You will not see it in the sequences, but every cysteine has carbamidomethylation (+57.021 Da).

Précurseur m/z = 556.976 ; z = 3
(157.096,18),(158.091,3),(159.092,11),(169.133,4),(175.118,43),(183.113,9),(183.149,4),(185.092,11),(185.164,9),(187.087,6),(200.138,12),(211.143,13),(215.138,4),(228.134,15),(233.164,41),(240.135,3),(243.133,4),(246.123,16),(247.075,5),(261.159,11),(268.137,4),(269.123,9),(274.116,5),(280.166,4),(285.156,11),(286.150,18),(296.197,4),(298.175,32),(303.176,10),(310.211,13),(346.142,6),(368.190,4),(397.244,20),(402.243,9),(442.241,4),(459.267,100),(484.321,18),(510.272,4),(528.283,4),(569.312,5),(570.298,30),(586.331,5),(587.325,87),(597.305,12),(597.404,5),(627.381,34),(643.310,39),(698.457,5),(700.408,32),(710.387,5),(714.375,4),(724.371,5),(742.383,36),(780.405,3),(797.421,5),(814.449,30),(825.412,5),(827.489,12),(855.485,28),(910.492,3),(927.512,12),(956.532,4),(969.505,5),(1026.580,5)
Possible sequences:
1. SPLVMDVLNIQGVQR [99%]
Modifications: none | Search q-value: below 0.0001 | Protein: Cytoplasmic dynein 1 heavy chain 1 (DYNC1H1, Q14204) | Position in protein: 1585-1599 | Protein's organism: Homo sapiens | Residues whose order the peaks leave open: S1-P2
Peak assignments: 157.096 [a2], 158.091 [y1-NH3], 175.118 [y1], 183.149 [int. PL-CO], 185.092 [b2], 200.138 [int. LN-CO], 211.143 [int. PL], 228.134 [int. LN], 247.075 [int. MD], 280.166 [b3-H2O], 285.156 [int. QGV], 286.150 [y2-NH3], 298.175 [b3], 303.176 [y2], 310.211 [int. PLV], 346.142 [int. VMD], 397.244 [b4], 402.243 [y3], 442.241 [y4-NH3], 459.267 [y4], 510.272 [b5-H2O], 528.283 [b5], 570.298 [y5-NH3], 587.325 [y5], 643.310 [b6], 700.408 [y6], 724.371 [b7-H2O], 742.383 [b7], 797.421 [y7-NH3], 814.449 [y7], 969.505 [b9]

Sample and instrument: Sampled organism(s): Homo sapiens. Sample details: material: primary meningeal cells; extract: tryptic digest, total proteome. The digestion used trypsin. Tandem mass spectra were obtained on Q Exactive HF.